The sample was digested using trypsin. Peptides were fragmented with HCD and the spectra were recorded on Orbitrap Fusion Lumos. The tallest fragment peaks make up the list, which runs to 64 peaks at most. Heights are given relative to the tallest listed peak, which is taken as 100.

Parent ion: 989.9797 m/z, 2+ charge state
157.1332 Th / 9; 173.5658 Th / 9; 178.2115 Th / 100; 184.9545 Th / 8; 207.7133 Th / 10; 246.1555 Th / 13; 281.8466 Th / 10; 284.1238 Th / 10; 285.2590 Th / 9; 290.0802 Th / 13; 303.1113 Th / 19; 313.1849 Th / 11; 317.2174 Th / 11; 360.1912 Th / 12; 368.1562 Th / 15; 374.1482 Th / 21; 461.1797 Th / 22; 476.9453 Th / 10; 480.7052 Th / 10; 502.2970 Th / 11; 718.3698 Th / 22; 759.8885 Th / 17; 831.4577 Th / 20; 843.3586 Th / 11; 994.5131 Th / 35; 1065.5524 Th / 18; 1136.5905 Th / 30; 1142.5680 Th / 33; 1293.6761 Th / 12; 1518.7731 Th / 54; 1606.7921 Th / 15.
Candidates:
1. GMNASPEGVAAYLSENAGKL, probability 99%
Mods: none | Calculated monoisotopic mass: 1977.9466 Da | Precursor error: -0.9 ppm | Cleavages seen: 10 of 19 | Order not shown by the fragments: G1-N3, P6-V9, S14-E15, N16-A17, G18-L20
Fragment matches:
157.1332 Th / 9 = none; 173.5658 Th / 9 = none; 178.2115 Th / 100 = none; 184.9545 Th / 8 = none; 207.7133 Th / 10 = none; 246.1555 Th / 13 = none; 281.8466 Th / 10 = none; 284.1238 Th / 10 = internal-PEG; 285.2590 Th / 9 = none; 290.0802 Th / 13 = none; 303.1113 Th / 19 = b3; 313.1849 Th / 11 = none; 317.2174 Th / 11 = y3; 360.1912 Th / 12 = none; 368.1562 Th / 15 = none; 374.1482 Th / 21 = b4; 461.1797 Th / 22 = b5; 476.9453 Th / 10 = none; 480.7052 Th / 10 = none; 502.2970 Th / 11 = y5; 718.3698 Th / 22 = y7; 759.8885 Th / 17 = y15^2+; 831.4577 Th / 20 = y8; 843.3586 Th / 11 = b9; 994.5131 Th / 35 = y9; 1065.5524 Th / 18 = y10; 1136.5905 Th / 30 = y11; 1142.5680 Th / 33 = none; 1293.6761 Th / 12 = none; 1518.7731 Th / 54 = y15; 1606.7921 Th / 15 = none.